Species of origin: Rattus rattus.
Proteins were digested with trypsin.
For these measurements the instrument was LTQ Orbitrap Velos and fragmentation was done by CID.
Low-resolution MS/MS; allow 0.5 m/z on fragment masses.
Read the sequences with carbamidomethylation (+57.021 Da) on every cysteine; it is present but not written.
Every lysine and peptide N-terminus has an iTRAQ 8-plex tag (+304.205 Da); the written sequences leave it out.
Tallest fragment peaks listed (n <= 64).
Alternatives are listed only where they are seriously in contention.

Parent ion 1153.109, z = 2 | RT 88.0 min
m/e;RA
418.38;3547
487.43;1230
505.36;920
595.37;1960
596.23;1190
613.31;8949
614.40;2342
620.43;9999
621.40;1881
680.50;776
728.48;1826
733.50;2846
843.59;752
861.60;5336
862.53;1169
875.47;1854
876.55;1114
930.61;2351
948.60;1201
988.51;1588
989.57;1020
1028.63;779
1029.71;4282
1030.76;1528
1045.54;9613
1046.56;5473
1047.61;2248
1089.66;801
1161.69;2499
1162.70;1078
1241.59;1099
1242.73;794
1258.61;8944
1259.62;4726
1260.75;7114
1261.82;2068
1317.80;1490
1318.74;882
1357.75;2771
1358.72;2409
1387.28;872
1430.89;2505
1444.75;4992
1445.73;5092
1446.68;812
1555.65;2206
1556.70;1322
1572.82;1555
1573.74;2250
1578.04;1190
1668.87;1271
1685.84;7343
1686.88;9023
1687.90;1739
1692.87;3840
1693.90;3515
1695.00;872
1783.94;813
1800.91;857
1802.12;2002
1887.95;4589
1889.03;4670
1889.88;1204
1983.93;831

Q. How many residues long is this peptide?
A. The peptide has 17 residues.

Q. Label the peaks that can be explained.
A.
613.31,y4
728.48,y5 +D
875.47,y6 +F
988.51,y7 +L
1045.54,y8 +G
1258.61,y10 +NV
1357.75,y11 +V
1444.75,y12 +S
1572.82,y13 +Q
1685.84,y14 +L
1800.91,y15 +D
1887.95,y16 +S
418.38,b1 +L
505.36,b2 +S
620.43,b3 +D
733.50,b4 +L
861.60,b5 +Q
948.60,b6 +S
1047.61,b7 +V
1161.69,b8 +N
1260.75,b9 +V
1317.80,b10 +G
1430.89,b11 +L
1578.04,b12 +F
1692.87,b13 +D
1983.93,b15 +QY
595.37,y4-H2O
1028.63,y8-NH3
1241.59,y10-NH3
1668.87,y14-NH3
1783.94,y15-NH3
487.43,b2-H2O
930.61,b6-H2O
1029.71,b7-H2O
614.40,y4 13C
621.40,b3 13C
862.53,b5 13C
876.55,y6 13C
989.57,y7 13C
1030.76,b7-H2O 13C
1046.56,y8 13C
1162.70,b8 13C
1259.62,y10 13C
1261.82,b9 13C
1318.74,b10 13C
1358.72,y11 13C
1445.73,y12 13C
1686.88,y14 13C
1693.90,b13 13C
1889.03,y16 13C

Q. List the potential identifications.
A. LSDLQSVNVGLFDQYFR - very high

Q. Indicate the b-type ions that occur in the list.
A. b1, b2, b3, b4, b5, b6, b7, b8, b9, b10, b11, b12, b13 and b15.

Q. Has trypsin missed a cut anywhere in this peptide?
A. No site was missed.

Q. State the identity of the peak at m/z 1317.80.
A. The peak at m/z 1317.80 is the ion b10, which here means the first 10 residues (LSDLQSVNVG), charge 1+.

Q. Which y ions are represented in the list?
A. y4, y5, y6, y7, y8, y10, y11, y12, y13, y14, y15 and y16.